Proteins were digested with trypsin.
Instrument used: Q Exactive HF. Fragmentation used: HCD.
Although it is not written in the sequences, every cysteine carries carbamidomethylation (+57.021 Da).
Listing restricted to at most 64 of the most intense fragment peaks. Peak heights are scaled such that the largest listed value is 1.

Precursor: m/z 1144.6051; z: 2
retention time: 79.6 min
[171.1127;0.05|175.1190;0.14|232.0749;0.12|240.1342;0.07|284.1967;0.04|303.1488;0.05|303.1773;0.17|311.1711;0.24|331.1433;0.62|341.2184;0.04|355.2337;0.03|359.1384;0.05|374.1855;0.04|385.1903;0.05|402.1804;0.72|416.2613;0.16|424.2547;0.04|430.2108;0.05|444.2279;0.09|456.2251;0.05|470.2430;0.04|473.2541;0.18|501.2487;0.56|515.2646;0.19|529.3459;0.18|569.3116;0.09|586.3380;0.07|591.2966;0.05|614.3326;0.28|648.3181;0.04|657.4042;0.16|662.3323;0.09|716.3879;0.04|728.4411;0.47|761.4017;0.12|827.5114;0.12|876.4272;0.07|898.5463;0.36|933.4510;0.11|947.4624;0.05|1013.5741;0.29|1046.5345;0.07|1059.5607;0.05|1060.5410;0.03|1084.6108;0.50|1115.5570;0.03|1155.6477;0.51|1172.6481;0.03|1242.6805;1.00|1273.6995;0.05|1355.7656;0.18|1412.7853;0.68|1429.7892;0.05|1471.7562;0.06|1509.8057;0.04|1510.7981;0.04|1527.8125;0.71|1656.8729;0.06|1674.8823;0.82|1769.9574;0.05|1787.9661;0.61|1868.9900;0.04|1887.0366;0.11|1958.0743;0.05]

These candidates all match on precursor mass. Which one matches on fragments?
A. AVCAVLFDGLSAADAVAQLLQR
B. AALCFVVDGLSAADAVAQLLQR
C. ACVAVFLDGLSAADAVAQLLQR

Option A: AVCAVLFDGLSAADAVAQLLQR. Ion types: b and y; matched: 29 for A, 20 for B and 27 for C.

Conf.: very strong
Labelled peaks:
175.1190	y1
303.1773	y2
416.2613	y3
529.3459	y4
657.4042	y5
728.4411	y6
827.5114	y7
898.5463	y8
1013.5741	y9
1084.6108	y10
1155.6477	y11
1242.6805	y12
1355.7656	y13
1412.7853	y14
1527.8125	y15
1674.8823	y16
1787.9661	y17
1887.0366	y18
1958.0743	y19
1059.5607	y20^2+
171.1127	b2
331.1433	b3
402.1804	b4
501.2487	b5
614.3326	b6
761.4017	b7
876.4272	b8
933.4510	b9
1046.5345	b10
1509.8057	y15-18
1510.7981	y15-17
1656.8729	y16-18
1769.9574	y17-18
1115.5570	b11-18
303.1488	a3
374.1855	a4
473.2541	a5
586.3380	a6
232.0749	int. CA
284.1967	int. AVL
355.2337	int. QLL
430.2108	int. VCAV
444.2279	int. CAVL